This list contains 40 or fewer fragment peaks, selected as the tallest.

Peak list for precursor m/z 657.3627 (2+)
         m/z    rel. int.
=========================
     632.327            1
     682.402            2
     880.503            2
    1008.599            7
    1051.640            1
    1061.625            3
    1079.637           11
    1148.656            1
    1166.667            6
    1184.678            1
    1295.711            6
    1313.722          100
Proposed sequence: PKRTQAPTKASE
P(correct): 90%
Alternative assignments: none close
Elemental formula: C55H96N18O19
Precursor mass error: +0.7 ppm
Intensity explained: 95%
Bond coverage: 5 of 11
Precursor neutral mass: 1312.711 Da
Fragment annotation: 632.327 is y6, 682.402 is b6, 880.503 is b8, 1008.599 is b9, 1051.640 is a10, 1061.625 is b10-18, 1079.637 is b10, 1148.656 is b11-18, 1166.667 is b11, 1313.722 is precursor

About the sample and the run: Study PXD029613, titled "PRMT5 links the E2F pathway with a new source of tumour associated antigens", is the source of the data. Sample origin: Homo sapiens. Sample details: strain: HCT116; material: colon cancer cells. Sample preparation did not include digestion with a protease. The mass spectrometer used for acquisition was Orbitrap Fusion Lumos.